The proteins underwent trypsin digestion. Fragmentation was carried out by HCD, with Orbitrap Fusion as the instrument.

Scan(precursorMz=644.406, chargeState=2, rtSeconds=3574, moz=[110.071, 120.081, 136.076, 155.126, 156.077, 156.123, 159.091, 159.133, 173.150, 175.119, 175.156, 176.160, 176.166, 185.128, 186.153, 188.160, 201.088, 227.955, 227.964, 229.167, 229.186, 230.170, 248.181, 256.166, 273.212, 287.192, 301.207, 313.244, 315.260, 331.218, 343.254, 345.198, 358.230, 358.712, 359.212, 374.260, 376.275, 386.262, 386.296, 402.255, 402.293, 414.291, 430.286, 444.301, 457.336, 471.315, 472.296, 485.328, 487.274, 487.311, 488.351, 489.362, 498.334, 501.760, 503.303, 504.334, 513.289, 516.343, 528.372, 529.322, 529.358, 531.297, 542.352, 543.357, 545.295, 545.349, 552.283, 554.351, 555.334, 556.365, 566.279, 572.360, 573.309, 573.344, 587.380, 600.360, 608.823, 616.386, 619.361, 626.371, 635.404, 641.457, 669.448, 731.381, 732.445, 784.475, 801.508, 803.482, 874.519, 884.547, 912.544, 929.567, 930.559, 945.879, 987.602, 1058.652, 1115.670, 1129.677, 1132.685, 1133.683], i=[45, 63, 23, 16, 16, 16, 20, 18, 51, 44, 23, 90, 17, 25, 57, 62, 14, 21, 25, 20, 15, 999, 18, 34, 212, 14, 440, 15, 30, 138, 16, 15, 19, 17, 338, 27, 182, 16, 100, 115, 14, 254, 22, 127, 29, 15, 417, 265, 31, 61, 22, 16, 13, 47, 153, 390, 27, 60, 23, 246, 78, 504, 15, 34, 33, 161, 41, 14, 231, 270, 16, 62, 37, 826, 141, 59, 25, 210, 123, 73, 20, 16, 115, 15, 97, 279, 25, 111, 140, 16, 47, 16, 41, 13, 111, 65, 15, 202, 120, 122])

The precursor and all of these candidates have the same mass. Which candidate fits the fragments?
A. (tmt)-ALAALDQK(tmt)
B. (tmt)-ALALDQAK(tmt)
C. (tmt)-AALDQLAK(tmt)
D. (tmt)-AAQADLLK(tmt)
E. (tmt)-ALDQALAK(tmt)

It is A, (tmt)-ALAALDQK(tmt).

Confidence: 0.99
Fragment assignments: whole tag 230.170; b1 301.207; y2 504.334; b6 784.475; b4 556.365; b3 485.328; b2 414.291; a1 273.212; y1 376.275; y6 874.519; y3 619.361; b5 669.448; y5 803.482; y7 987.602; a2 386.296; y4 732.445; y2-NH3 487.311; internal LAA 256.166; a3 457.336; a4 528.372; precursor-H2O(2+) 635.404; a5 641.457